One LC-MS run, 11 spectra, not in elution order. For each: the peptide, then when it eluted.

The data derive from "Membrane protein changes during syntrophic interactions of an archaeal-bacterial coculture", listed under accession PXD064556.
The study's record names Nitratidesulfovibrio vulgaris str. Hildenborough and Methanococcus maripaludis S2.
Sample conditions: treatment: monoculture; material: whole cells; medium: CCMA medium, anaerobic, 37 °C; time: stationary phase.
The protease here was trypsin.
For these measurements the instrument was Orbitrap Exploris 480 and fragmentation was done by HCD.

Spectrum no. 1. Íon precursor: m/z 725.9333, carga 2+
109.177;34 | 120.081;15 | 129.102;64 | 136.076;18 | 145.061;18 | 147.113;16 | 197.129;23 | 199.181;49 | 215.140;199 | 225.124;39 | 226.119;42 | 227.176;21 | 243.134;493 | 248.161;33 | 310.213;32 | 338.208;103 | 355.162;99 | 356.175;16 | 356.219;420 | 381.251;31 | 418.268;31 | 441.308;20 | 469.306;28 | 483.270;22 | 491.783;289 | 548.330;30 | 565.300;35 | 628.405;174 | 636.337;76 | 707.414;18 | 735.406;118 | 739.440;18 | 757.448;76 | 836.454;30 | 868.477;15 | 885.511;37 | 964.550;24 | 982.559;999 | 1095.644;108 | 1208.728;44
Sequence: EIIIPQEPIAVTK (0.99)
Fragment annotation:
- y1-H2O, 129.10
- y1, 147.11
- internal-II-CO, 199.18
- a2, 215.14
- b2-H2O, 225.12
- internal-PQ, 226.12
- internal-II, 227.18
- b2, 243.13
- y2, 248.16
- b3-H2O, 338.21
- internal-PQE, 355.16
- b3, 356.22
- internal-PIAV, 381.25
- y4, 418.27
- a4, 441.31
- b4, 469.31
- y9-NH3^2, 483.27
- y9^2, 491.78
- y10^2, 548.33
- internal-PQEPI, 565.30
- y6, 628.41
- internal-PQEPIA, 636.34
- y7-H2O, 739.44
- y7, 757.45
- y8-NH3, 868.48
- y8, 885.51
- y9-H2O, 964.55
- y9, 982.56
- y10, 1095.64
- y11, 1208.73
Elution time: 29.8 minutes

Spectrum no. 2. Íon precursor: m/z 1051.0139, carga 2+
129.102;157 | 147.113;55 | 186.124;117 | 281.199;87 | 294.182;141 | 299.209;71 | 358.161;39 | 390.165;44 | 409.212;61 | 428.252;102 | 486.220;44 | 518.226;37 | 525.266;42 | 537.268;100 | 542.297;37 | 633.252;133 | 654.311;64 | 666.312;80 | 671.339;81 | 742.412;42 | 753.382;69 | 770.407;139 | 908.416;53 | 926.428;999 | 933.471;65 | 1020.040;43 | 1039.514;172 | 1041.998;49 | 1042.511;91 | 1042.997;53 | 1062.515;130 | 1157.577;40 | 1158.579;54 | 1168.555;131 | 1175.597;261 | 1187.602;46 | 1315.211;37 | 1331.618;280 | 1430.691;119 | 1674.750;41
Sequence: GKLENEVYEIPYEQDFK (0.99)
Fragment annotation:
- y1-H2O, 129.10
- y1, 147.11
- b2, 186.12
- b3-H2O, 281.20
- y2, 294.18
- b3, 299.21
- internal-PYE, 390.17
- y3, 409.21
- b4, 428.25
- internal-LENE, 486.22
- internal-PYEQ, 518.23
- b5-NH3, 525.27
- y4, 537.27
- b5, 542.30
- internal-PYEQD, 633.25
- b6-NH3, 654.31
- y5, 666.31
- b6, 671.34
- a7, 742.41
- b7-NH3, 753.38
- b7, 770.41
- y7-H2O, 908.42
- y7, 926.43
- b8, 933.47
- y8, 1039.51
- b9, 1062.52
- b10-NH3, 1158.58
- y9, 1168.56
- b10, 1175.60
- y10, 1331.62
- y11, 1430.69
Elution time: 30.9 minutes

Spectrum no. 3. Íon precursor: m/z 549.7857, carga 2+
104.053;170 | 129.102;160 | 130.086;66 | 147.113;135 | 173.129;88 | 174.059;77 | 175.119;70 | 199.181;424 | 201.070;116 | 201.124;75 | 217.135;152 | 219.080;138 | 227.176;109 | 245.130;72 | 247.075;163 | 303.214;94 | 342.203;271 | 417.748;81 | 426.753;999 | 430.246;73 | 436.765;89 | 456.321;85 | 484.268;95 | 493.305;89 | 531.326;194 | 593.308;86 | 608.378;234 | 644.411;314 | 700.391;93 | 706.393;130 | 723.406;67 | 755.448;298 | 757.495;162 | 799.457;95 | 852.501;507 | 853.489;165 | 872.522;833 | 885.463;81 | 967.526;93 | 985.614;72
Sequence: MDPFGKYIK (0.99)
Fragment annotation:
- imm. M, 104.05
- y1-H2O, 129.10
- y1-NH3, 130.09
- y1, 147.11
- a2, 219.08
- b2, 247.08
- y7^2, 426.75
- internal-PFGK, 430.25
- y8^2, 484.27
- internal-PFGKY, 593.31
- y5, 608.38
- internal-PFGKYI, 706.39
- y6, 755.45
- y7, 852.50
- y8, 967.53
Further peaks fit a co-eluting peptide: LIDILVEKR [z=2] - y1 175.12, b2 227.18, y2 303.21, b3 342.20, y4 531.33, y5 644.41, y6 757.50, y7 872.52
Elution time: 25.8 minutes

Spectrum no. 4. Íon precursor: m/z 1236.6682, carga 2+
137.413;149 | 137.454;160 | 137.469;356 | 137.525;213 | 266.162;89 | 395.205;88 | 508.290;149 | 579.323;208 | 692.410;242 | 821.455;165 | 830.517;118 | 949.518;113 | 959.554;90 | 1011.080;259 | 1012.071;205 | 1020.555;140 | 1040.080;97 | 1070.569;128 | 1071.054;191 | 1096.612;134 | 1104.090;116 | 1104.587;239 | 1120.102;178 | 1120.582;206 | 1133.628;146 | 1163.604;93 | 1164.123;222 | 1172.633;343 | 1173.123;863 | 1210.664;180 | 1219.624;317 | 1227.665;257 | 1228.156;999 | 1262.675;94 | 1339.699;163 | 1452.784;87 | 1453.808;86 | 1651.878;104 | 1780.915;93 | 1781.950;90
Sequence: KHEIAIEQAIENHEIRVEVSK (0.99)
Fragment annotation:
- b2, 266.16
- b3, 395.21
- b4, 508.29
- b5, 579.32
- b6, 692.41
- b7, 821.46
- y7, 830.52
- b8, 949.52
- y8, 959.55
- b9, 1020.56
- b18^2, 1070.57
- y9, 1096.61
- y19^2, 1104.09
- y19^2 isotope, 1104.59
- b19^2, 1120.10
- b10, 1133.63
- b20^2, 1163.60
- y20^2, 1172.63
- y10, 1210.66
- precursor-H2O^2, 1227.67
- precursor-NH3^2, 1228.16
- b11, 1262.68
- y11, 1339.70
- y12, 1452.78
- y14, 1651.88
- y15, 1780.92
Elution time: 25.1 minutes

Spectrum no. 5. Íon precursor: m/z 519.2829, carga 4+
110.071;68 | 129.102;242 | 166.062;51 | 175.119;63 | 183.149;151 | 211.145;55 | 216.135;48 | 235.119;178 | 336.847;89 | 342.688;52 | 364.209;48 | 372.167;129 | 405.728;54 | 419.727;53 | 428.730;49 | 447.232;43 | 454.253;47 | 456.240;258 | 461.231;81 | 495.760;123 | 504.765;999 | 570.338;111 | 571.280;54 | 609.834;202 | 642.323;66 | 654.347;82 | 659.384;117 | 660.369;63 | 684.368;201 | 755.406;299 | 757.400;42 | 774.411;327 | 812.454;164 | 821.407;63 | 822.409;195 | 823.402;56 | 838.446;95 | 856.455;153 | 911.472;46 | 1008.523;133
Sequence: IGRIEDATPIPHDGTTPKR (0.99)
Fragment annotation:
- imm. H, 110.07
- y1, 175.12
- internal-PI-CO, 183.15
- internal-PI, 211.15
- internal-PH, 235.12
- y9^3, 336.85
- b6^2, 342.69
- b8-H2O^2, 419.73
- b8^2, 428.73
- y8-H2O^2, 447.23
- y8^2, 456.24
- y9-H2O^2, 495.76
- y9^2, 504.77
- y11^2, 609.83
- y18^3, 654.35
- y6, 659.38
- b6, 684.37
- b7, 755.41
- y7, 774.41
- b8-H2O, 838.45
- b8, 856.46
- y8, 911.47
- y9, 1008.52
Elution time: 14.8 minutes

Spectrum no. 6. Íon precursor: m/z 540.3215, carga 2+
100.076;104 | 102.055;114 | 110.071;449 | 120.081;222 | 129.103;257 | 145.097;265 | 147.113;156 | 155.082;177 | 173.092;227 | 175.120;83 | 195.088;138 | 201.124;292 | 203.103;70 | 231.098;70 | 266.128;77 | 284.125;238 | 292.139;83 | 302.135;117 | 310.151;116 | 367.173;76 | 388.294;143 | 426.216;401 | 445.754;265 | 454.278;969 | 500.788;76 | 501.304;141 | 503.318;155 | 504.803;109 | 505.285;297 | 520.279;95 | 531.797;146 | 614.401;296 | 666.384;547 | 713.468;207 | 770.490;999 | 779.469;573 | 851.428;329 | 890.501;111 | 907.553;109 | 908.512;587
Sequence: ATHGVLVNIR (0.99)
Fragment annotation:
- imm. H, 110.07
- a2, 145.10
- b2-H2O, 155.08
- b2, 173.09
- y1, 175.12
- internal-HG, 195.09
- b3-H2O, 292.14
- b3, 310.15
- b4, 367.17
- y8^2, 454.28
- y9^2, 504.80
- y5, 614.40
- y6, 713.47
- y7, 770.49
- y8, 907.55
Further peaks fit a co-eluting peptide: ATELYDKLK [z=2] - y1 147.11, b3 302.14, y3 388.29, y4 503.32, y5 666.38, y6 779.47, y7 908.51
Elution time: 16.5 minutes

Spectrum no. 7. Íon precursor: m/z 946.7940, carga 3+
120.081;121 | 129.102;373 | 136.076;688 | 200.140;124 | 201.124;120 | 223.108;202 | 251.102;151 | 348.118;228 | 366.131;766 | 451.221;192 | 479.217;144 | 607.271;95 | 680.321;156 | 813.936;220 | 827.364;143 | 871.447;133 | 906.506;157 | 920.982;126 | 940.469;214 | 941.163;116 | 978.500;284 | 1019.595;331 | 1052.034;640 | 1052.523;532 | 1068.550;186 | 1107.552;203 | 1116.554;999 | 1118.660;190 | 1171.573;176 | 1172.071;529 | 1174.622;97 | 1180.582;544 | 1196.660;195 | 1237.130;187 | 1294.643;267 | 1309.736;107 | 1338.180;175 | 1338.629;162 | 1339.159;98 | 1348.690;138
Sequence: YSDLQEFDVDWMIKKLFSEESTK (0.99)
Fragment annotation:
- imm. F, 120.08
- y1-H2O, 129.10
- imm. Y, 136.08
- a2, 223.11
- b2, 251.10
- b3-H2O, 348.12
- b3, 366.13
- a4, 451.22
- b4, 479.22
- b5, 607.27
- y6, 680.32
- y13^2, 813.94
- y14^2, 871.45
- y15^2, 920.98
- y8, 940.47
- y16^2, 978.50
- y17^2, 1052.03
- y9, 1068.55
- y18-H2O^2, 1107.55
- y18^2, 1116.55
- y19-H2O^2, 1171.57
- y19-NH3^2, 1172.07
- y19^2, 1180.58
- y10, 1196.66
- y20^2, 1237.13
- y21^2, 1294.64
- y11, 1309.74
Elution time: 48.8 minutes

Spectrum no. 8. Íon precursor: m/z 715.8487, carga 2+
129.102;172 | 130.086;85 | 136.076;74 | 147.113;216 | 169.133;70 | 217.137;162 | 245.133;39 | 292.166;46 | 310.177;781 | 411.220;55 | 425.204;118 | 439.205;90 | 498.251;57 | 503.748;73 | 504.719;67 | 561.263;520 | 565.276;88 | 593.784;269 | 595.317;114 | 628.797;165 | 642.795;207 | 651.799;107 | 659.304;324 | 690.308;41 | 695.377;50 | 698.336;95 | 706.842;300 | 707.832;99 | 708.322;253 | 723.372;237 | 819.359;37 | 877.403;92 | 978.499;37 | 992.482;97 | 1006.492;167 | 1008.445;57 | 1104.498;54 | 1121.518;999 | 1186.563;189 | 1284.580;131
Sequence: IMGHRQPGEDYK (0.99)
Fragment annotation:
- y1-H2O, 129.10
- y1-NH3, 130.09
- imm. Y, 136.08
- y1, 147.11
- a2, 217.14
- b2, 245.13
- y2-H2O, 292.17
- y2, 310.18
- y3, 425.20
- b9^2, 503.75
- b10^2, 561.26
- y9^2, 565.28
- y10^2, 593.78
- b5, 595.32
- b11^2, 642.80
- y11^2, 659.30
- y6-H2O, 690.31
- a6, 695.38
- precursor-H2O^2, 706.84
- y6, 708.32
- b6, 723.37
- y7-NH3, 819.36
- a9, 978.50
- y8, 992.48
- b9, 1006.49
- b10-NH3, 1104.50
- b10, 1121.52
- y10, 1186.56
- b11, 1284.58
Elution time: 8.1 minutes

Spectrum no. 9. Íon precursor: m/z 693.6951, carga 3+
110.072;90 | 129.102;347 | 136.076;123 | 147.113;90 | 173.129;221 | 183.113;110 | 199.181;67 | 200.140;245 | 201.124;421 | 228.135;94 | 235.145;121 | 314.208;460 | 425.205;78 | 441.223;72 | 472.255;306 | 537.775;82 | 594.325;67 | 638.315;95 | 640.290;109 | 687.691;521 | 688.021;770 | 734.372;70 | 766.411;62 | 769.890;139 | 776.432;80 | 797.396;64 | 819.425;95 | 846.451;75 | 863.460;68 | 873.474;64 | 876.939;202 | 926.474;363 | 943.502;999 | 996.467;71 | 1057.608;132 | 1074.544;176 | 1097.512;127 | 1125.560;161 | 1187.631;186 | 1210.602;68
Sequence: QVVDVAKEITDDKSEQFK (0.99)
Fragment annotation:
- y1-H2O, 129.10
- y1, 147.11
- a2, 200.14
- b2, 228.14
- b4-NH3, 425.21
- y7^2, 441.22
- b6-H2O, 594.33
- y5, 638.32
- precursor-H2O^3, 687.69
- precursor-NH3^3, 688.02
- y12^2, 734.37
- y6, 766.41
- y13^2, 769.89
- y14^2, 819.43
- y15^2, 876.94
- y16^2, 926.47
- y8, 996.47
- y9, 1097.51
- y10, 1210.60
Further peaks fit a co-eluting peptide: TVLMPSAYIQHK [z=2] - b2 201.12, b3 314.21, y7 846.45, y8 943.50, y9 1074.54, y10 1187.63
Elution time: 24.4 minutes

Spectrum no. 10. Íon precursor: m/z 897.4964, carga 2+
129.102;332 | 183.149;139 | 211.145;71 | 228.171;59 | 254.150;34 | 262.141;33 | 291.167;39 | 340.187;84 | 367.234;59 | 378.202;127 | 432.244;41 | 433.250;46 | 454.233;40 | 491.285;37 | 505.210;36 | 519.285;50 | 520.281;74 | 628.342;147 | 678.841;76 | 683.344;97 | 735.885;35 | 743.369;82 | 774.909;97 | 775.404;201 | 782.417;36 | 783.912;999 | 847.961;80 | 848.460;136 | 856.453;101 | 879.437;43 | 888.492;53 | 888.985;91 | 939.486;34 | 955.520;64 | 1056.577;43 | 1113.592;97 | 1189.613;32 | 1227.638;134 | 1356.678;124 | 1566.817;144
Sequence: VKPIENGTVIDHISGSK (0.99)
Fragment annotation:
- y1-H2O, 129.10
- b2-NH3, 211.15
- b2, 228.17
- y3, 291.17
- internal-PIE, 340.19
- y4, 378.20
- internal-PIEN, 454.23
- y5, 491.29
- y10-NH3^2, 520.28
- y6, 628.34
- y13^2, 678.84
- y7, 743.37
- y15-H2O^2, 774.91
- y15-NH3^2, 775.40
- y15^2, 783.91
- y16^2, 847.96
- y16^2 isotope, 848.46
- y8, 856.45
- precursor-H2O^2, 888.49
- precursor-NH3^2, 888.99
- y9, 955.52
- y10, 1056.58
- y11, 1113.59
- y12, 1227.64
- y13, 1356.68
- y15, 1566.82
Elution time: 17.3 minutes

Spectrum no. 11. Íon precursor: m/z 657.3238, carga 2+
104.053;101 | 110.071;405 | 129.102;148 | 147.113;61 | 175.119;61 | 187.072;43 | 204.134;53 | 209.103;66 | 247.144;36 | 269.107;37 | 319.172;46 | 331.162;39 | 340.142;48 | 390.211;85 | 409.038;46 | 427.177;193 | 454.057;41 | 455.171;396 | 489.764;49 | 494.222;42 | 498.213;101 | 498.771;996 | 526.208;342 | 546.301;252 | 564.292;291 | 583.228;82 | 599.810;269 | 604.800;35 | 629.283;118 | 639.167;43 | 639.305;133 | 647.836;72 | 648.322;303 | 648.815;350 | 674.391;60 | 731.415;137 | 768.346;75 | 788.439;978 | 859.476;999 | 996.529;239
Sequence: DAMHAGGKGVASGR (0.99)
Fragment annotation:
- imm. M, 104.05
- imm. H, 110.07
- y1, 175.12
- b2, 187.07
- internal-HA, 209.10
- internal-MH, 269.11
- y3, 319.17
- internal-AMH, 340.14
- y4, 390.21
- a4, 427.18
- b4, 455.17
- y11-H2O^2, 489.76
- a5, 498.21
- y11^2, 498.77
- b5, 526.21
- y6, 546.30
- y12^2, 564.29
- b6, 583.23
- y13^2, 599.81
- precursor-H2O^2, 648.32
- precursor-NH3^2, 648.82
- y7, 674.39
- y8, 731.42
- b8, 768.35
- y9, 788.44
- y10, 859.48
- y11, 996.53
Elution time: 7.4 minutes